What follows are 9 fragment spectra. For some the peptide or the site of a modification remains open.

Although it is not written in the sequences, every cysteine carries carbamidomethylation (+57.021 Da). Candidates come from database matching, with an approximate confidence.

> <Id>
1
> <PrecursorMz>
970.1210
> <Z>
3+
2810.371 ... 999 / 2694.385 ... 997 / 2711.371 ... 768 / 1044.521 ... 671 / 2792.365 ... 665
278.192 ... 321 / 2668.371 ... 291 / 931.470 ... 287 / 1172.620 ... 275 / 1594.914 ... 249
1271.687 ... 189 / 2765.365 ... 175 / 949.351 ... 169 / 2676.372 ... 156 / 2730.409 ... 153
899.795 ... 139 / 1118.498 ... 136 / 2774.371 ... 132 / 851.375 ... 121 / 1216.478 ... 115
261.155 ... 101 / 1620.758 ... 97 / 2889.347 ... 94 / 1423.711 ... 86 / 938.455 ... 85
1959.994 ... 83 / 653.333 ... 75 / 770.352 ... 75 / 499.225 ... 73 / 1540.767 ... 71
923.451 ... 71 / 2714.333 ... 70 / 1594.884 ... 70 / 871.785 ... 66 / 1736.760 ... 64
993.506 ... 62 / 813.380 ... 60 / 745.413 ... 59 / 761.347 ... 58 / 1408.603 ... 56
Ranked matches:
* RTGS(ph)DHTNPTS(ph)PLLVKPSDLLEENK | 0.45
* RT(ph)GSDHTNPTS(ph)PLLVKPSDLLEENK | 0.25
* RTGSDHT(ph)NPTS(ph)PLLVKPSDLLEENK | 0.05
* another sequence or form | 0.25
The fragments leave the site open.
Peak identities (first sequence):
y2: 261.155
b5-H3PO4: 499.225
y6: 745.413
b14-H3PO4++: 770.352
b8-H3PO4: 851.375
y16-NH3++: 923.451
b8: 949.351
y9: 1044.521
y10: 1172.620
b11-H3PO4: 1216.478
y11: 1271.687
y14: 1594.914
b15: 1736.760
y17: 1959.994

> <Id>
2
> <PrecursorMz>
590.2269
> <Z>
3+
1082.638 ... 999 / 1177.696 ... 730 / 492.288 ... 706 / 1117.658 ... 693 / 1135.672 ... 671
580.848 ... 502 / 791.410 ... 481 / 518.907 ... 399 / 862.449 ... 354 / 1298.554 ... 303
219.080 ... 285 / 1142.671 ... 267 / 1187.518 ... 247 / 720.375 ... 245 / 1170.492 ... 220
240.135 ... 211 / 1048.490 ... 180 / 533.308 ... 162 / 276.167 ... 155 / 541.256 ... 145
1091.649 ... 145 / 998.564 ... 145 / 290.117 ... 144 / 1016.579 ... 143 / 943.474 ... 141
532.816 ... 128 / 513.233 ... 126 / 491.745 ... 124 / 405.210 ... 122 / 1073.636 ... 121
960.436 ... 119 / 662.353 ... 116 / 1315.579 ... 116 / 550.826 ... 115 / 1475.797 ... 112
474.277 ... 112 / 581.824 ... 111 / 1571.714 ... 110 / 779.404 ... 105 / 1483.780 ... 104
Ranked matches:
* EKQS(ph)S(ph)EEEEKETR | 0.90
PTMs: phosphorylation on S4 and phosphorylation on S5; Theoretical neutral mass: 1767.6601 Da; Precursor mass error: -0.7 ppm; Intensity explained: 7%
Peak identities:
b2-H2O: 240.135
y2: 276.167
y3: 405.210
y4: 533.308
y5: 662.353

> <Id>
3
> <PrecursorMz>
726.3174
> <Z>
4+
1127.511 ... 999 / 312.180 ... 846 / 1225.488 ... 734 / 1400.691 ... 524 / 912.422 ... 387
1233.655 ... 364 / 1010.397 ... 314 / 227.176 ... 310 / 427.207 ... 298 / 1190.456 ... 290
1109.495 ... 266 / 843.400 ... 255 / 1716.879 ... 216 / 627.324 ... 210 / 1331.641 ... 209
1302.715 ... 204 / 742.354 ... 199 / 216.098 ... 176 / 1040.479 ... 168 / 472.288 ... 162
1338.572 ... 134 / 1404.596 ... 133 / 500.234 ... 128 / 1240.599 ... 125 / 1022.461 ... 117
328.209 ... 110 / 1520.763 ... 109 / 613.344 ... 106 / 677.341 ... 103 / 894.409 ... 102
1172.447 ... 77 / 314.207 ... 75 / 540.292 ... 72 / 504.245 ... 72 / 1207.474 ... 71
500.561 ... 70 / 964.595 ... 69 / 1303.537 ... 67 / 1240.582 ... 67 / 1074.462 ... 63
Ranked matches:
* DNEEREQSSDLTPS(ph)GDVS(ph)PVKPLSR | 0.50
* DNEEREQSSDLT(ph)PSGDVS(ph)PVKPLSR | 0.05
* another sequence or form | 0.45
The fragments leave the site open.
Peak identities (first sequence):
y4: 472.288
y13+++: 500.234
y9-H3PO4: 964.595
b10-H2O: 1172.447
b10: 1190.456
b21-NH3++: 1207.474
b11: 1303.537
y13-H3PO4: 1400.691
b12: 1404.596

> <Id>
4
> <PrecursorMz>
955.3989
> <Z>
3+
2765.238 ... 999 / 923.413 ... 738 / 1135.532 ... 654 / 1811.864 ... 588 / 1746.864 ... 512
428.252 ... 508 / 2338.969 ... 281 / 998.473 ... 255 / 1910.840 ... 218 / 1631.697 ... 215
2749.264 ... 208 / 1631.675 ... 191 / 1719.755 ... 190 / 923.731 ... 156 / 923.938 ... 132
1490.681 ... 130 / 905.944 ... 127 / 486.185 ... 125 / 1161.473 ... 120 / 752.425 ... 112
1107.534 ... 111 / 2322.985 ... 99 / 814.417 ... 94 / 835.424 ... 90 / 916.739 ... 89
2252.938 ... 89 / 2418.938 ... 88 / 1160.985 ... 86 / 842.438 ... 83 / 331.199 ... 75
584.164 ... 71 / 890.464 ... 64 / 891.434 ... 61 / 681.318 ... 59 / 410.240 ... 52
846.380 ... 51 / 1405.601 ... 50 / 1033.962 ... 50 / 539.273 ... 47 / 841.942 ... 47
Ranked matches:
* TEDRHPVYHPEEGGDEGGSGYS(ph)PPSK | 0.70
* TEDRHPVYHPEEGGDEGGS(ph)GYSPPSK | 0.20
The fragments leave the site open.
Peak identities (first sequence):
y3: 331.199
y4-H2O: 410.240
y4: 428.252
b11++: 681.318
b8: 998.473
a9: 1107.534
b9: 1135.532
y15-H3PO4: 1405.601
b12: 1490.681
y17-H3PO4: 1631.675
b15: 1719.755
b21-NH3: 2252.938
b22-H3PO4: 2338.969
b22-H2O: 2418.938

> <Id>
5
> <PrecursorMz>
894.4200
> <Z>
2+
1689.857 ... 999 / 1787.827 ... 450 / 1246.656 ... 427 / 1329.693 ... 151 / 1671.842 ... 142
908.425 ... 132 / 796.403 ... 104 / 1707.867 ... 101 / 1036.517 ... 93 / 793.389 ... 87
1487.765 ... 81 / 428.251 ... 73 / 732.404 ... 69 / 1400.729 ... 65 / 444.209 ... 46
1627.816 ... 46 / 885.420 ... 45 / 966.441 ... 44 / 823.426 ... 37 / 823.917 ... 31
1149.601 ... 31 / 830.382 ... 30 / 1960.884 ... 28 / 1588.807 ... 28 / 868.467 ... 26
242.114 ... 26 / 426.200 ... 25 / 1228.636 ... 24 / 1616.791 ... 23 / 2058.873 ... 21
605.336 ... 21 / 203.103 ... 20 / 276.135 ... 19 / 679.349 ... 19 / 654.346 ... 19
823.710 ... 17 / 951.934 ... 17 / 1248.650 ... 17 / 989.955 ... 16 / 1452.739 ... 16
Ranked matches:
* TTSAT(ph)PLKDNTQQFR | 0.98
PTMs: phosphorylation on T5; Theoretical neutral mass: 1786.8251 Da; Precursor mass error: +0.2 ppm; Intensity explained: 47%
Peak identities:
b2: 203.103
b5-H3PO4: 444.209
b7-H3PO4: 654.346
y5: 679.349
y6: 793.389
prec-H2O++: 885.420
y7: 908.425
y8: 1036.517
y9: 1149.601
y10-H2O: 1228.636
y10: 1246.656
y11-H3PO4: 1329.693
y12-H3PO4: 1400.729
y13-H3PO4: 1487.765
y14-H3PO4: 1588.807
prec: 1787.827

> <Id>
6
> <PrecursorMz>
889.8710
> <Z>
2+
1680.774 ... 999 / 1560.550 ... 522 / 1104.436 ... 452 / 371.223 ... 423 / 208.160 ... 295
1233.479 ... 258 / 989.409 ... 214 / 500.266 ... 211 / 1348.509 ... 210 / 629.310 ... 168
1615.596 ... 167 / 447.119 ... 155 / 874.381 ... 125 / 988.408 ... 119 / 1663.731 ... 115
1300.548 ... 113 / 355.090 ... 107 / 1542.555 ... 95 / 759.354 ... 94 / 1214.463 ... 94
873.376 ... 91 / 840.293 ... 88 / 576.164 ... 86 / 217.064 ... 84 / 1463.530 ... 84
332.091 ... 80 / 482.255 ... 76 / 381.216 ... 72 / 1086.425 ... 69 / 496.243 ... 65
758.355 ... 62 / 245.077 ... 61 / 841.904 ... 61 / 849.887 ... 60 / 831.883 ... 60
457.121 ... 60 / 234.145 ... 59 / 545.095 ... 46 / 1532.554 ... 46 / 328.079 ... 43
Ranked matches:
* GNGS(ph)GGSRENSTVDFSK | 0.20
* GNGSGGS(ph)RENSTVDFSK | 0.15
* GNGSGGSRENS(ph)TVDFSK | 0.15
* GNGSGGSRENST(ph)VDFSK | 0.05
* another sequence or form | 0.45
The fragments leave the site open.
Peak identities (first sequence):
y2: 234.145
y3: 381.216
y4: 496.243
b14-H3PO4: 1300.548
b16-NH3: 1615.596

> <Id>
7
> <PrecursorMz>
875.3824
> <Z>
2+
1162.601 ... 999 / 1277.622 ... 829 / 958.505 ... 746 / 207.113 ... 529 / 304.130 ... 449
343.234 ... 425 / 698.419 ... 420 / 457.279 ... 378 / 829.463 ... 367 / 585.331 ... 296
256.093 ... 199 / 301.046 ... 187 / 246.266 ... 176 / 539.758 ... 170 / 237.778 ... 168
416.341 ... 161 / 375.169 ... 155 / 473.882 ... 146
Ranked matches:
* S(ph)FSADGFEMLQNPVK | 0.65
* SFS(ph)ADGFEMLQNPVK | 0.35
The fragments leave the site open.
Peak identities (first sequence):
b3-H3PO4: 304.130
y3: 343.234
b4-H3PO4: 375.169
y4: 457.279
y5: 585.331
y6: 698.419
y7: 829.463
y8: 958.505
y10: 1162.601
y11: 1277.622

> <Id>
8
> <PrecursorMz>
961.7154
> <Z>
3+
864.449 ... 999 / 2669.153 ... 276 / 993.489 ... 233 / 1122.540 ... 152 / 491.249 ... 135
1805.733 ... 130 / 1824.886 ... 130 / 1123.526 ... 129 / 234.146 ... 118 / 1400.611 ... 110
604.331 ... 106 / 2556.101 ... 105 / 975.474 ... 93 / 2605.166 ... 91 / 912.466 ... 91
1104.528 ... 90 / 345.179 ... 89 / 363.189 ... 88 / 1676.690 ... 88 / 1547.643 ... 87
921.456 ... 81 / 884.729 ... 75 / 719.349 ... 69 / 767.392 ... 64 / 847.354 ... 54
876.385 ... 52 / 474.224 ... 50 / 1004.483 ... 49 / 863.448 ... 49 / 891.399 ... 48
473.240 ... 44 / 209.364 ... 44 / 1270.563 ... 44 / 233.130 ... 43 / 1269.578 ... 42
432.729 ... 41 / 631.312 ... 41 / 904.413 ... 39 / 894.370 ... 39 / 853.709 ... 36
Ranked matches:
* LPQQDHTTT(ph)TDS(ph)EM(ox)EEPYLQESK | 0.30
* LPQQDHTTTT(ph)DS(ph)EM(ox)EEPYLQESK | 0.25
* LPQQDHTTT(ph)T(ph)DSEM(ox)EEPYLQESK | 0.20
* LPQQDHTT(ph)TTDS(ph)EM(ox)EEPYLQESK | 0.05
* another sequence or form | 0.20
The fragments leave the site open.
Peak identities (first sequence):
y2: 234.146
y3-H2O: 345.179
y3: 363.189
y7++: 432.729
y4-H2O: 473.240
y4-NH3: 474.224
y4: 491.249
y5: 604.331
int. PYLQE: 631.312
b6: 719.349
y6: 767.392
y7: 864.449
b8-NH3: 904.413
b8: 921.456
y8-H2O: 975.474
y8: 993.489
b9-H3PO4: 1004.483
y9-H2O: 1104.528
y9: 1122.540
y10: 1269.578

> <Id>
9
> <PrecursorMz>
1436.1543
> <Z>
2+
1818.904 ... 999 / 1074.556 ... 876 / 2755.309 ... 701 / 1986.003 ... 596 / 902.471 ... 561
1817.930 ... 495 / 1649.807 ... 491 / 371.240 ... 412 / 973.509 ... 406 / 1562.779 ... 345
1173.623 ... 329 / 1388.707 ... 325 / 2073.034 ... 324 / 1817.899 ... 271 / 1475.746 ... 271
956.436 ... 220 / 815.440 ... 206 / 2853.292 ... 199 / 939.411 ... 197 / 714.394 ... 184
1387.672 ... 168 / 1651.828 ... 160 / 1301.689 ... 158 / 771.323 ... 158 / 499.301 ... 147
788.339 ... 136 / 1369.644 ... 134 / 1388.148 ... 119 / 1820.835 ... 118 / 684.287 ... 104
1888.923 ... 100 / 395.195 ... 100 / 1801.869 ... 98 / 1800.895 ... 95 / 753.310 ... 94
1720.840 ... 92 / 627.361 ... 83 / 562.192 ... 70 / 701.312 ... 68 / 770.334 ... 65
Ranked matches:
* QLSTS(ph)SDSPAPASSSSQVTASTSQQPVR | 0.30
* QLS(ph)TSSDSPAPASSSSQVTASTSQQPVR | 0.20
* QLST(ph)SSDSPAPASSSSQVTASTSQQPVR | 0.15
* QLSTSSDS(ph)PAPASSSSQVTASTSQQPVR | 0.15
* another sequence or form | 0.20
The fragments leave the site open.
Peak identities (first sequence):
y3: 371.240
y4: 499.301
y5: 627.361
b7-H3PO4: 701.312
y6: 714.394
b8-H3PO4: 788.339
y7: 815.440
y8: 902.471
b10-H3PO4: 956.436
y9: 973.509
y10: 1074.556
y11: 1173.623
y12: 1301.689
y13: 1388.707
y14: 1475.746
y15: 1562.779
y16: 1649.807
y17: 1720.840
y18-NH3: 1800.895
y18: 1817.899
y19: 1888.923
y20: 1986.003
y21: 2073.034

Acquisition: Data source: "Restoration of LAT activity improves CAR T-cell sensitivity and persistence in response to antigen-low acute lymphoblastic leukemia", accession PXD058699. Species of origin: Homo sapiens. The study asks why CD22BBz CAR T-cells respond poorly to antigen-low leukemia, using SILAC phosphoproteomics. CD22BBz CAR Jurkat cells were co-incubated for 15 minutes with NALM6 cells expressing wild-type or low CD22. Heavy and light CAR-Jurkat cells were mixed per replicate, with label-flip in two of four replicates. Proteins were subjected to digestion with trypsin. Acquired on Q Exactive HF-X. The software merged each recognised isotope cluster into one peak at charge 1.